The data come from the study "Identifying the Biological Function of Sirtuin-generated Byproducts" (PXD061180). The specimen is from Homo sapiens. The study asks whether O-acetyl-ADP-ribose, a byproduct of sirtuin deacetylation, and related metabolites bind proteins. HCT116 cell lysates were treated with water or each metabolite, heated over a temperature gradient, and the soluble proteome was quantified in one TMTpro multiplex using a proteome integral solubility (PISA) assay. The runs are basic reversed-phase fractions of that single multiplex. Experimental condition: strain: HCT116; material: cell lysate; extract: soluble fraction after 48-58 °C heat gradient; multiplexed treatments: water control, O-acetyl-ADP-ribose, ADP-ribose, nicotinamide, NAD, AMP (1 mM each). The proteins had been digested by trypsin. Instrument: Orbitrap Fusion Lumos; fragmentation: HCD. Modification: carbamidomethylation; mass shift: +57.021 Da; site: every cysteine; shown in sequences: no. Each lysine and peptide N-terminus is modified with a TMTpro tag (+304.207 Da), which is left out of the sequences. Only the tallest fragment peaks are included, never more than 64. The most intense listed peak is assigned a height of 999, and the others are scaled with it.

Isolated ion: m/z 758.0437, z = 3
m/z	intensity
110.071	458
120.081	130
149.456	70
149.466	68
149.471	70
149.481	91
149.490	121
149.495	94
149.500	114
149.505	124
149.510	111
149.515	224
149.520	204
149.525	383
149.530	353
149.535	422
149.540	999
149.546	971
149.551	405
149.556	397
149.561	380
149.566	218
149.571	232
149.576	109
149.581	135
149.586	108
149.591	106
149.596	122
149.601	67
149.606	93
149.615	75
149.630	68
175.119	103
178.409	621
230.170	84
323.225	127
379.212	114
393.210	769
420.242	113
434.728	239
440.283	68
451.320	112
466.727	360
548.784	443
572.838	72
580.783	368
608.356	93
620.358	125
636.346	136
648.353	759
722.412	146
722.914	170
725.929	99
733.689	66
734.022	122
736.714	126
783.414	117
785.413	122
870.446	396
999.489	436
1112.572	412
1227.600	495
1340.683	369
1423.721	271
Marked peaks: 175.119 is y1 +R, 636.346 is y5, 783.414 is y6 +F, 870.446 is y7 +S, 999.489 is y8 +E, 1112.572 is y9 +I, 1227.600 is y10 +D, 1340.683 is y11 +L, 420.242 is b1 +D, 648.353 is b3 +EV, 785.413 is b4 +H, 393.210 is b4++, 466.727 is b5++ +M[Oxidation], 580.783 is b7++ +LD, 1423.721 is y12-CH4SO, 620.358 is a3, 736.714 is parent-CH4SO+++, 110.071 is imm H, 120.081 is imm F
Peptide candidates:
1) DEVHM[Oxidation]LDIESFSFLNR [0.99]
Elemental formula: C94[13C]7H155N23[15N]2O32S | Bond coverage: 11 of 15 | Neutral mass: 2271.109 Da | Peptide ends: one end was not made by the enzyme